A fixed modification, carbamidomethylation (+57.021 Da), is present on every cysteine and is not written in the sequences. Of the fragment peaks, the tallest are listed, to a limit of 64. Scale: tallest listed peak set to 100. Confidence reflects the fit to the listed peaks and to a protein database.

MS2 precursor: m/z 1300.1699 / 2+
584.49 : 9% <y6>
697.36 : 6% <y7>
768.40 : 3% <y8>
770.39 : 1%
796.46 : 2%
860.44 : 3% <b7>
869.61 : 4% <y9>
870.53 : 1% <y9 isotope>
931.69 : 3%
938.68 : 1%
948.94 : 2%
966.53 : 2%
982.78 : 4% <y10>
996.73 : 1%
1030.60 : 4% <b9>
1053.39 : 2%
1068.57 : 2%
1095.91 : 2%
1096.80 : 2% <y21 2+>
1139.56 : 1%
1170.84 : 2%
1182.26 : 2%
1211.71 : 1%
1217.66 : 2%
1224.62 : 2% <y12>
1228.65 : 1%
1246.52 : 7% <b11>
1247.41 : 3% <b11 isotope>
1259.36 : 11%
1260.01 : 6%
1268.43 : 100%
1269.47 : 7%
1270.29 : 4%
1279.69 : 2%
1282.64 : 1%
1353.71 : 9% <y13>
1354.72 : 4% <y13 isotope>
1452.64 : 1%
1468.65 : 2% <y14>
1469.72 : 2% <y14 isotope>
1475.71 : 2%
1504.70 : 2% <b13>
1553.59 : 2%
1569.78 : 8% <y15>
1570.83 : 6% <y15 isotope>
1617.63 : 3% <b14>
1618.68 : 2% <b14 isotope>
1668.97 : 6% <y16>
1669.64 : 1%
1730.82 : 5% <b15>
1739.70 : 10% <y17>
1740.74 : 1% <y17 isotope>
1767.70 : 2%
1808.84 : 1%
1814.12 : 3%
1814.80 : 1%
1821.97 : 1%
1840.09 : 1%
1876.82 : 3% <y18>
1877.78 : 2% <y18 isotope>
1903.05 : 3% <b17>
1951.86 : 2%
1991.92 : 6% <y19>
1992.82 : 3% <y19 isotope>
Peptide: LM[Oxidation]FSIDHAVTDEEILTALGPLAAR
Match probability: 0.99
PTMs: oxidation on M2
Formula: C115H187N29O37S
Monoisotopic mass: 2598.3363 Da
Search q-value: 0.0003
Source protein: RNA-binding protein (Tb06.26G9.840, Q587B0)
Position in protein: 278-301
Species: Trypanosoma brucei
Precursor neutral mass: 2598.325 Da
Stretches of unproven order: L1-F3, S4-I5, G19-R24

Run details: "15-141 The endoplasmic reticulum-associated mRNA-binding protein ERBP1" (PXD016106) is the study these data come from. The material is from Trypanosoma brucei. The sample: material: bloodstream-form cells, affinity-purified protein complexes; extract: tandem affinity purification eluate. Cleaved with trypsin. Spectra were recorded on LTQ Orbitrap using CID fragmentation. Low-resolution MS/MS; allow 0.5 m/z on fragment masses.